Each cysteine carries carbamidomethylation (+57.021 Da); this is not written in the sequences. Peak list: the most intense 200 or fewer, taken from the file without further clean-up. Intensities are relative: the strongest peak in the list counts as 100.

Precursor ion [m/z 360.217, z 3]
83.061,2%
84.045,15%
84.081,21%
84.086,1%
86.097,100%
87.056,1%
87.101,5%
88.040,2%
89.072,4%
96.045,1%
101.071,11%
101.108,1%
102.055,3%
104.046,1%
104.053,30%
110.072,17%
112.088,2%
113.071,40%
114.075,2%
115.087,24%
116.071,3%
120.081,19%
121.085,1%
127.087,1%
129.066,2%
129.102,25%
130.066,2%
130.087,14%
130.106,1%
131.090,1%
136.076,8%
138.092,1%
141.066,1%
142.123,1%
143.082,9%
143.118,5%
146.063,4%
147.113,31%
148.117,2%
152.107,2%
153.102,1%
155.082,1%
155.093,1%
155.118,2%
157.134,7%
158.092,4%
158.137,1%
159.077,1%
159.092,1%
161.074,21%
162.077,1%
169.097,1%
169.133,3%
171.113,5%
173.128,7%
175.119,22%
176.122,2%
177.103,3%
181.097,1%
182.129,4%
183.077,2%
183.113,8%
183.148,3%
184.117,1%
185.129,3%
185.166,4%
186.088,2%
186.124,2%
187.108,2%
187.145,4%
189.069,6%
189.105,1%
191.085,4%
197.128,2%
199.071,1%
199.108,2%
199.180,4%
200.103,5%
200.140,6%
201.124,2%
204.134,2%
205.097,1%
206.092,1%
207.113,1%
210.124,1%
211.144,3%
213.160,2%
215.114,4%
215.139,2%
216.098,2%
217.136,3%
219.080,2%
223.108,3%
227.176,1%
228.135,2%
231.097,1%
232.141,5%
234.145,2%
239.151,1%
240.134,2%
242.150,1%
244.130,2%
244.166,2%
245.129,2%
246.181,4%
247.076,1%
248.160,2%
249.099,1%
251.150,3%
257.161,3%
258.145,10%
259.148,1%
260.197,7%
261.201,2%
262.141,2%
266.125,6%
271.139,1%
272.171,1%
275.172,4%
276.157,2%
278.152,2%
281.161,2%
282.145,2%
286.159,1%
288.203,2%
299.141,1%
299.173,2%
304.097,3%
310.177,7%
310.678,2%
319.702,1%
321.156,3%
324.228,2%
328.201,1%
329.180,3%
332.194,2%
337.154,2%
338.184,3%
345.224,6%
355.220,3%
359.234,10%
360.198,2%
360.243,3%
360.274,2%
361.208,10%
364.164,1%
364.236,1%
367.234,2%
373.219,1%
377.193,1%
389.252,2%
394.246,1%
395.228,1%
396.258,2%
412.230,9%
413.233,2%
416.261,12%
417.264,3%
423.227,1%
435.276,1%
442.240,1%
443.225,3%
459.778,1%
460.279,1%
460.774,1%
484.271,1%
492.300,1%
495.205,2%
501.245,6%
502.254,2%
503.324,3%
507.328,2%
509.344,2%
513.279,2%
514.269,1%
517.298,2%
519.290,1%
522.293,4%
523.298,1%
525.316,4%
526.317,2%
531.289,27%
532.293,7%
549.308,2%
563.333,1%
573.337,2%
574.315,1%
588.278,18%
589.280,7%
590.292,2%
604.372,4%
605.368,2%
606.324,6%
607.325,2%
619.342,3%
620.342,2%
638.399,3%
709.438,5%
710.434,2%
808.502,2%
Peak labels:
84.05 immonium Q-NH3
84.08 immonium K-NH3
86.10 immonium L/I
87.10 immonium L/I iso1
101.07 immonium Q
101.11 immonium K
110.07 immonium H
115.09 a2
129.10 y1-H2O
130.09 y1-NH3
130.11 y1-H2O iso1
131.09 y1-NH3 iso1
138.09 y2++
143.08 b2
147.11 y1
148.12 y1 iso1
257.16 y2-H2O
258.15 y2-NH3
259.15 y2-NH3 iso1
271.14 b3
275.17 y2
299.17 int. AQV
319.70 y5++
355.22 y6++
364.24 int. LIH
412.23 y3
413.23 y3 iso1
435.28 int. ALIH
525.32 y4
526.32 y4 iso1
638.40 y5
709.44 y6
808.50 y7
Candidate peptides:
1. AAQVALIHQK [confident, 99%]
Formula: C48H83N15O13; Calculated monoisotopic mass: 1077.6295 Da; Explained intensity: 36%; Bonds covered: 8 of 9; Observed mass: 1077.629 Da; Order not fixed by the main ion series: none

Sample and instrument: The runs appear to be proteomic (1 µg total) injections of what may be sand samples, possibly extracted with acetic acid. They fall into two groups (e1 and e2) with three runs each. The enzyme used for digestion was trypsin. How were the ions fragmented? By HCD.